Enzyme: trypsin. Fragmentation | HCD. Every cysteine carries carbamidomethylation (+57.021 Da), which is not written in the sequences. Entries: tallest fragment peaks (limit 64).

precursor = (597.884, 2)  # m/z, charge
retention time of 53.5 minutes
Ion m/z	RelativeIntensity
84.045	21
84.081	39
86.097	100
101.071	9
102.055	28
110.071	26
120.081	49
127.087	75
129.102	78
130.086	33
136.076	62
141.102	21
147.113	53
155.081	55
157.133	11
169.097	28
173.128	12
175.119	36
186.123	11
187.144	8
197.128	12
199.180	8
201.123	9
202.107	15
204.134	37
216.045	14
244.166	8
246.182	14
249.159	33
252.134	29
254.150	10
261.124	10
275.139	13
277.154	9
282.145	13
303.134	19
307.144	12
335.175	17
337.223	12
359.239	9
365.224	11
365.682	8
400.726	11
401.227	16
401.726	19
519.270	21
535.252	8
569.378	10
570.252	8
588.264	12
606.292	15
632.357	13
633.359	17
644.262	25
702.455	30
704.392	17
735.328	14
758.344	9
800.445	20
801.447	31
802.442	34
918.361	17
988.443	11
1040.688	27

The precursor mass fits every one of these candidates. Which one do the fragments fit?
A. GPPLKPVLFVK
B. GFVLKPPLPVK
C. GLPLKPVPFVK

Candidate A. How many b and y ions does each candidate match? 7 for A, 3 for B and 3 for C.

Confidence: 0.99
Peaks accounted for: 84.081 imm(K-NH3); 86.097 imm(L/I); 120.081 imm(F); 127.087 a2; 129.102 y1-H2O; 130.086 y1-NH3; 147.113 y1; 155.081 b2; 246.182 y2; 252.134 b3; 569.378 y10 2+; 702.455 y6; 1040.688 y9